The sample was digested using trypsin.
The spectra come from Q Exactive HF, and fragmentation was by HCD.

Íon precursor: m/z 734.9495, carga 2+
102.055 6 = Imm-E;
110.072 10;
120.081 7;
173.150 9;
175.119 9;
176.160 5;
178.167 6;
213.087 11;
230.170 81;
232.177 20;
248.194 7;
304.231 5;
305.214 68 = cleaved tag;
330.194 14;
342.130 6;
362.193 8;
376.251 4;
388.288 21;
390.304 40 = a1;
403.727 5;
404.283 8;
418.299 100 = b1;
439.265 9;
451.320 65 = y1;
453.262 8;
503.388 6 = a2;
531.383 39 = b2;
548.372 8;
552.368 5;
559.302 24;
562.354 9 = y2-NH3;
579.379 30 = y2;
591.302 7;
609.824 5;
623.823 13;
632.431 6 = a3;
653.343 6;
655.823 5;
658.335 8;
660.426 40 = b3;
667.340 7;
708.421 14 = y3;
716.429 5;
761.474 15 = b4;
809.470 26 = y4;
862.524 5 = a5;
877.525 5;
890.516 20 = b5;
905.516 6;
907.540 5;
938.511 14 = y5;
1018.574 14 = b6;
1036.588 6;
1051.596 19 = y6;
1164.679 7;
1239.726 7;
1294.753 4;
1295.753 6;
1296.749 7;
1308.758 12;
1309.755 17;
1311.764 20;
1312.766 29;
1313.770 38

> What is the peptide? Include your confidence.
[+304.2071]-LLETEQK[+304.2071] (0.99)

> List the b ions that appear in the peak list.
b1, b2, b3, b4, b5 and b6.